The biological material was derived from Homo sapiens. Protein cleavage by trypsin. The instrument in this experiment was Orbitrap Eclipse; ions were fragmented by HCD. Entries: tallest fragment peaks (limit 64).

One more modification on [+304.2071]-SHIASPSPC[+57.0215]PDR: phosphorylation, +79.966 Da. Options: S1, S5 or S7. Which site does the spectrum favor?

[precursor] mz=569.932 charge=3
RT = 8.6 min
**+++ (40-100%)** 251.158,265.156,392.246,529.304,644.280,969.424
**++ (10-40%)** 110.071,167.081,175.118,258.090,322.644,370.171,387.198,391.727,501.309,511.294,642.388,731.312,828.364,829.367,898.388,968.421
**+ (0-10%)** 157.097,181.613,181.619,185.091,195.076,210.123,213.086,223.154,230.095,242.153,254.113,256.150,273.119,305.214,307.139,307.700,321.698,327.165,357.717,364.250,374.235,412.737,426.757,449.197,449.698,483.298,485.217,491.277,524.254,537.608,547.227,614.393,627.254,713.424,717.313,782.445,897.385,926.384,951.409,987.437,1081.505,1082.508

y6 at 731.312 and y7 at 828.364 can be matched with the modification on S5, but not with it on S7. The ions b2++ at 265.156, b1 at 392.246 and b2 at 529.304 fit S5 and not S1. The residue carrying it is S5: [+304.2071]-SHIAS[+79.9663]PSPC[+57.0215]PDR.

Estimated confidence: secure
Fragment matches: {"immonium H": 110.071, "internal PS-CO": 157.097, "internal PS-H2O": 167.081, "y1": 175.118, "internal PS": 185.091, "internal PD": 213.086, "internal PC[+57.0215]-CO": 230.095, "b2-H2O++": 256.150, "internal PC[+57.0215]": 258.090, "b2++": 265.156, "y2-NH3": 273.119, "cleaved tag": 305.214, "b3++": 321.698, "y5++": 322.644, "a1": 364.250, "y3-NH3": 370.171, "y3": 387.198, "b5-H3PO4++": 391.727, "b1": 392.246, "y8-H3PO4++": 449.197, "a2": 501.309, "b2-H2O": 511.294, "b2": 529.304, "y4": 547.227, "a3": 614.393, "y5-NH3": 627.254, "b3": 642.388, "y5": 644.280, "b4": 713.424, "y6": 731.312, "b5-H3PO4": 782.445, "y7": 828.364, "y8-H3PO4": 897.385, "y9-H3PO4": 968.421, "y10-H3PO4": 1081.505}